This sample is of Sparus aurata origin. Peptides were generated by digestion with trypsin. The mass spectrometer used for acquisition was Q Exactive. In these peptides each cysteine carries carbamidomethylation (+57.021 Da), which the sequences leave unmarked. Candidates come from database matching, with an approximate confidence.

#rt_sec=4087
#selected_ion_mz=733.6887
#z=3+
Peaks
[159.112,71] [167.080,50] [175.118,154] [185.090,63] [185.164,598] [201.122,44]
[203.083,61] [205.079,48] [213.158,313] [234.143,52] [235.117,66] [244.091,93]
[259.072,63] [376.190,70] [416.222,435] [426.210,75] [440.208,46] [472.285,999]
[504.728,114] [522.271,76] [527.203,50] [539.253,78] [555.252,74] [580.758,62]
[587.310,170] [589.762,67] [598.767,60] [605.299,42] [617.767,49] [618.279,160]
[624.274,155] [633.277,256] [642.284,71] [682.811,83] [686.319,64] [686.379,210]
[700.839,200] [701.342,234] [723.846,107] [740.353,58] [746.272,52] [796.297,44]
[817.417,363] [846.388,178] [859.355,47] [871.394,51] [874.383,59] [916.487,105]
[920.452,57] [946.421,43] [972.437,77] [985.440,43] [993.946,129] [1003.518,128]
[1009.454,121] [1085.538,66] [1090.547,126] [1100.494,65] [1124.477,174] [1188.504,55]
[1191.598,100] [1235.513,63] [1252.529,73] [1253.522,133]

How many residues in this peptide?
20 residues long.

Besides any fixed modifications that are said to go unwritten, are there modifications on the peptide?
No, there is none to report.

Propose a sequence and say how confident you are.
LVSSHSMHETSSVMVDPVTR, probability 0.99

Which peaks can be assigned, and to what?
{"y1": 175.118, "y4": 472.285, "y5": 587.310, "y6": 686.379, "y7": 817.417, "y8": 916.487, "y9": 1003.518, "y10": 1090.547, "y11": 1191.598, "y18++": 993.946, "b2": 213.158, "b8++": 440.208, "b9++": 504.728, "b10++": 555.252, "b11++": 598.767, "b12++": 642.284, "y18-NH3++": 985.440, "b11-H2O++": 589.762, "b12-H2O++": 633.277, "b13-H2O++": 682.811, "a2": 185.164, "internal VT": 201.122}

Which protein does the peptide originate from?
Filamin A (flna, A0A671TIY6), residues 2474 to 2493.

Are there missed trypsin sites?
None present.

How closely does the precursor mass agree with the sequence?
m/z (calc) = 733.6893; error = -0.8 ppm.

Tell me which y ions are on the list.
y1, y4, y5, y6, y7, y8, y9, y10, y11 and y18.